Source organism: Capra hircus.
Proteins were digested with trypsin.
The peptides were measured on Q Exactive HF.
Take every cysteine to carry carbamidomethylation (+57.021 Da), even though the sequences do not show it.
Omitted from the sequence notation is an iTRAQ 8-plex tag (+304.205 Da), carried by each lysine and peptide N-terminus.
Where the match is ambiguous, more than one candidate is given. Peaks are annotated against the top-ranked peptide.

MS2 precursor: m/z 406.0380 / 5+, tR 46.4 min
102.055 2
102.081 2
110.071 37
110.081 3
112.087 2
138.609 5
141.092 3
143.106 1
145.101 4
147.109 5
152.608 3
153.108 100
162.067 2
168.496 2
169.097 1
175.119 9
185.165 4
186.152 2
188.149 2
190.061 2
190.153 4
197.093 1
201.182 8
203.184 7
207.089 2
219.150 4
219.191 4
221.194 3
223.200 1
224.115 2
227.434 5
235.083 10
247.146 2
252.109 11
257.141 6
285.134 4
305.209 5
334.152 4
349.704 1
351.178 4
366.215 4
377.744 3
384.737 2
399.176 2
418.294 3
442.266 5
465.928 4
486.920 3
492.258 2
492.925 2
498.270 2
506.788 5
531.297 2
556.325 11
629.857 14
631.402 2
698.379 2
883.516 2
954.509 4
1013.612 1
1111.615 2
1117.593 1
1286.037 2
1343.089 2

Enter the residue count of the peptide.
The peptide is 11 residues long.

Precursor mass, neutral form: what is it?
In daltons, 2025.154, from (m/z − 1.00728) × 5.

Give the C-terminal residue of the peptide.
Arginine, R.

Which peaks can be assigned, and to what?
  102.055 imm(E)
  110.071 imm(H)
  112.087 imm(R-NH3)
  175.119 y1
  305.209 whole tag
  351.178 internal VNH
  377.744 y3²⁺
  384.737 b4²⁺
  399.176 internal NHF
  418.294 b1
  442.266 y4²⁺
  465.928 y8³⁺
  498.270 y5-NH3²⁺
  506.788 y5²⁺
  556.325 y6²⁺
  629.857 y7²⁺
  631.402 b3
  698.379 y8²⁺
  883.516 y4

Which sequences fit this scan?
- LVNHFVEEFKR (0.99)

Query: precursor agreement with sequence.
The m/z calculates to 406.0397, so the error is -4.2 ppm.

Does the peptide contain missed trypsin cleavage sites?
Uncut after K10; total 1.

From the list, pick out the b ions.
b1, b3 and b4.

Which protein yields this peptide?
Heat shock protein 70 (HSP70, H2DGR1), residues 237 to 247 (shared; other genes: 3).